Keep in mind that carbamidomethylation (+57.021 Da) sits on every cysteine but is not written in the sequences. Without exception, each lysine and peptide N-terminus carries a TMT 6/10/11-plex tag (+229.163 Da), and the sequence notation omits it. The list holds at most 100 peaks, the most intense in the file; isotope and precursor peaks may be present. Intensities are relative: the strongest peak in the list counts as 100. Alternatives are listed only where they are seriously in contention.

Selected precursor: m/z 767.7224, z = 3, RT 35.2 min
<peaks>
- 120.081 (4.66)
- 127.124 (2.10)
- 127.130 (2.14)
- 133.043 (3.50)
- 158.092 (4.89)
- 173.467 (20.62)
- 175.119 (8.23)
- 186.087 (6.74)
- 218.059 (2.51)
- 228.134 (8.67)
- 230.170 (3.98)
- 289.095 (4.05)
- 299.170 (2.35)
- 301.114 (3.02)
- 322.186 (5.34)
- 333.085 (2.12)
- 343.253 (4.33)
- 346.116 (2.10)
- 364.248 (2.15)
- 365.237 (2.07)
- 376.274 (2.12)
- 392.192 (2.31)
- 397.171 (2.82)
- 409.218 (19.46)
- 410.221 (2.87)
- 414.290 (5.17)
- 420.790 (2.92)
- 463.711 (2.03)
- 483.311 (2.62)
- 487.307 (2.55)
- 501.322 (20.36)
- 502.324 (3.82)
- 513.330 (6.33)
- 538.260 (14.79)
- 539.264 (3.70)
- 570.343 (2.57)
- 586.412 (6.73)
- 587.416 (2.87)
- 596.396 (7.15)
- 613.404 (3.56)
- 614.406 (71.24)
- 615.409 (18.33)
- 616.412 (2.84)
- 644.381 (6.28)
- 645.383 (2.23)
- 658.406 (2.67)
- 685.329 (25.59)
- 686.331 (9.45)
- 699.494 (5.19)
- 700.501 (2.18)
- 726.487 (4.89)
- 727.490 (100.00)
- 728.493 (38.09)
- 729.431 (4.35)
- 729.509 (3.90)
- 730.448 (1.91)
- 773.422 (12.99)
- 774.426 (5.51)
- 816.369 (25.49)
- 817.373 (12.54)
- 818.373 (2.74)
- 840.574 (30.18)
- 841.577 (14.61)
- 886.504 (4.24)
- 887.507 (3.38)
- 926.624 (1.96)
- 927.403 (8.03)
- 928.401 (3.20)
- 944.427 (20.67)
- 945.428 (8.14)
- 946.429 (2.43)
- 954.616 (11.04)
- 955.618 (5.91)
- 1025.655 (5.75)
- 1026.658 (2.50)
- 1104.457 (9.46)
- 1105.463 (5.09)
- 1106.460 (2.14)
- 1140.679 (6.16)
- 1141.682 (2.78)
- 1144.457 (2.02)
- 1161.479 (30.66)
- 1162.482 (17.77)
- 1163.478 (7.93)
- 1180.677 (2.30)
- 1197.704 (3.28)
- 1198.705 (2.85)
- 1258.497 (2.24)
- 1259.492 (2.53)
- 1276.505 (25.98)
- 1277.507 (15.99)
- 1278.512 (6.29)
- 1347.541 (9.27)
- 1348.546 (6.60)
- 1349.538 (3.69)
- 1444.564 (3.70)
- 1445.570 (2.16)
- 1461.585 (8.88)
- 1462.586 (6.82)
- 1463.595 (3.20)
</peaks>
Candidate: LASLLLNADGCQMFESFR [almost certain, 99%]
Modified residues: only the fixed ones
Elemental formula: C98[13C]4H162N25[15N]O30S2
Mass error: -1.8 ppm
Share of listed intensity explained: 89%
Cleavages seen: 17 of 17
From protein: amidase (CTHT_0059210, G0SD75)
Residues: 356-373
Neutral mass: 2300.145 Da
Peak labels: 727.49 -> b5 | 614.41 -> b4 | 728.49 -> b5 isotope | 1161.48 -> y9 | 840.57 -> b6 | 1276.51 -> y10 | 685.33 -> y5 | 816.37 -> y6 | 944.43 -> y7 | 501.32 -> b3 | 409.22 -> y3 | 615.41 -> b4 isotope | 1162.48 -> y9 isotope | 1277.51 -> y10 isotope | 538.26 -> y4 | 841.58 -> b6 isotope | 817.37 -> y6 isotope | 954.62 -> b7 | 1104.46 -> y8 | 686.33 -> y5 isotope | 1347.54 -> y11 | 1461.59 -> y12 | 228.13 -> int LN | 175.12 -> y1 | 945.43 -> y7 isotope | 927.40 -> y7-NH3 | 1163.48 -> y9 2nd isotope | 596.40 -> b4-H2O | 1462.59 -> y12 isotope | 186.09 -> int NA | 586.41 -> a4 | 1348.55 -> y11 isotope | 1278.51 -> y10 2nd isotope | 1140.68 -> b9 | 955.62 -> b7 isotope | 1025.66 -> b8 | 322.19 -> y2 | 699.49 -> a5 | 414.29 -> b2 | 1105.46 -> y8 isotope | 158.09 -> y1-NH3 | 120.08 -> imm. F | 343.25 -> b1 | 289.10 -> int CQ | 230.17 -> tag ion | 502.32 -> b3 isotope | 1444.56 -> y12-NH3 | 539.26 -> y4 isotope | 1349.54 -> y11 2nd isotope | 133.04 -> imm. C(cam) | 1197.70 -> b10 | 1463.60 -> y12 2nd isotope | 928.40 -> y7-NH3 isotope | 301.11 -> int NAD | 410.22 -> y3 isotope | 587.42 -> a4 isotope | 1198.71 -> b10 isotope | 616.41 -> b4 2nd isotope | 1141.68 -> b9 isotope | 818.37 -> y6 2nd isotope | 483.31 -> b3-H2O | 1259.49 -> y10-H2O isotope | 218.06 -> int GC | 1026.66 -> b8 isotope | 946.43 -> y7 2nd isotope | 299.17 -> int LNA | 392.19 -> y3-NH3 | 1180.68 -> b10-NH3 | 1258.50 -> y10-H2O | 700.50 -> a5 isotope | 1445.57 -> y12-NH3 isotope | 1106.46 -> y8 2nd isotope | 127.13 -> tag reporter | 333.09 -> int DGC | 127.12 -> tag reporter | 346.12 -> int GCQ | 463.71 -> y7-H2O^2 | 1144.46 -> y9-NH3 | 926.62 -> a7

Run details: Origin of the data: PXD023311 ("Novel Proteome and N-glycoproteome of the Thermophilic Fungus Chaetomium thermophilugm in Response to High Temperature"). In terms of species, the sample is from Thermochaetoides thermophila. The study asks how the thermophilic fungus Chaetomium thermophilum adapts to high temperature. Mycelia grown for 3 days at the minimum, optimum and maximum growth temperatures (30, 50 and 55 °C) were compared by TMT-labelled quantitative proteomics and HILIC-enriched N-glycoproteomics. For digestion, trypsin was used. Acquisition: HCD on Q Exactive Plus.